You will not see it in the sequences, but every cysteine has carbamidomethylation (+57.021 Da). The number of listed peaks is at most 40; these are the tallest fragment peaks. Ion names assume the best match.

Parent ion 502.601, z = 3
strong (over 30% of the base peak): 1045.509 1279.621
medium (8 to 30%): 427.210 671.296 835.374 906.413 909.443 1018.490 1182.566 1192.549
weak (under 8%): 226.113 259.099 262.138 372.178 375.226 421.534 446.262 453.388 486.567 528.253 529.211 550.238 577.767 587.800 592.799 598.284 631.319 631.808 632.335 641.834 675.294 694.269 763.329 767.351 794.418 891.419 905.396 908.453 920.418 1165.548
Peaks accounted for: {"y2 +N[+0.9840]K": 262.14, "y3 +I": 375.23, "y4 +A": 446.26, "y7 +YNA": 794.42, "y8 +N": 908.45, "y9 +H": 1045.51, "y10 +H": 1182.57, "y11 +P": 1279.62, "y11(3+)": 427.21, "y8-NH3": 891.42, "y10-NH3": 1165.55, "y11-NH3(2+)": 631.81, "int PHH": 372.18, "int PHHNYN": 763.33}
Assignment: IIPHHNYNAAIN[+0.9840]K [98%]
Modified residues: deamidation on N12 | Intensity explained: 58% | Bond coverage: 8 of 12 | Species: Homo sapiens

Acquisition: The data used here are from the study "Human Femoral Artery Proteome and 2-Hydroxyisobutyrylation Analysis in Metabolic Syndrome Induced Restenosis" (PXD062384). The sample was taken from Homo sapiens. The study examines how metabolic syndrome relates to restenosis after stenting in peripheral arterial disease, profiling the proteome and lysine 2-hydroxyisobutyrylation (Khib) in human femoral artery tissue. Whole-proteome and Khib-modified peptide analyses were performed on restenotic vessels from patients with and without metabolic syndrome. Peptides were produced with trypsin as the protease. Instrument for these spectra: timsTOF Pro. Fragment m/z values are singly charged equivalents where a charge could be assigned, and as recorded otherwise.